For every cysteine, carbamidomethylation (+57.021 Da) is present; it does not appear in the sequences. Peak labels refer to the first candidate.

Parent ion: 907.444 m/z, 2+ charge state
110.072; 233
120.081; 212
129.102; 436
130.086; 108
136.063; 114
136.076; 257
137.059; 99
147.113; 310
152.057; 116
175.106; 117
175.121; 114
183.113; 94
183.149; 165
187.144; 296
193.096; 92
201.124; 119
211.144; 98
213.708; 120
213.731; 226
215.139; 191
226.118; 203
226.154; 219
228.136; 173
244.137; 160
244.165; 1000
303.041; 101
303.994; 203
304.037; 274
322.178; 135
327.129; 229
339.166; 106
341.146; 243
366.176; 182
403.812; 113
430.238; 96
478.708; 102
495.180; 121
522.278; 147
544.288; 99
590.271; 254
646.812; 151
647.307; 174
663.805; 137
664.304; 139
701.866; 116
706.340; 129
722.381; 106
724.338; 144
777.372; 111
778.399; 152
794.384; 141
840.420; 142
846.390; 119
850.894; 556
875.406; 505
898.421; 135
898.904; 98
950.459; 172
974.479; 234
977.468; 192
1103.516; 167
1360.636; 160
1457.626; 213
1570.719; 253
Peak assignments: y1 at 147.113 | y2 at 244.165 | y4 at 522.278 | y6 at 724.338 | y8 at 974.479 | y9 at 1103.516 | y12 at 1360.636 | y15²⁺ at 850.894 | b2 at 211.144 | b8 at 840.420 | b9 at 977.468 | b12²⁺ at 646.812 | b14 at 1570.719 | y1-H2O at 129.102 | y1-NH3 at 130.086 | y2-H2O at 226.154 | b3-NH3 at 322.178 | a2 at 183.149 | prec-H2O²⁺ at 898.421 | internal-PQD at 341.146 | immonium H at 110.072 | immonium F at 120.081
Leading candidate: IPQDGSIEHISDFMPK
Estimated probability: 99%
Molecular formula: C80H124N20O26S | Intensity explained: 45% | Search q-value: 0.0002 | Protein's organism: Helicobacter cinaedi | Residues the ladder does not order: Q3-D4, G5-I7, S11-D12, F13-M14

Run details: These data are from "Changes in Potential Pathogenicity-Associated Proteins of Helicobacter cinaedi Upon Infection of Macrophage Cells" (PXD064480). The sample originates from Helicobacter cinaedi CCUG 18818 = ATCC BAA-847. Sample details: strain: ATCC BAA-847. Proteins were digested with trypsin. Spectrometer: Q Exactive HF.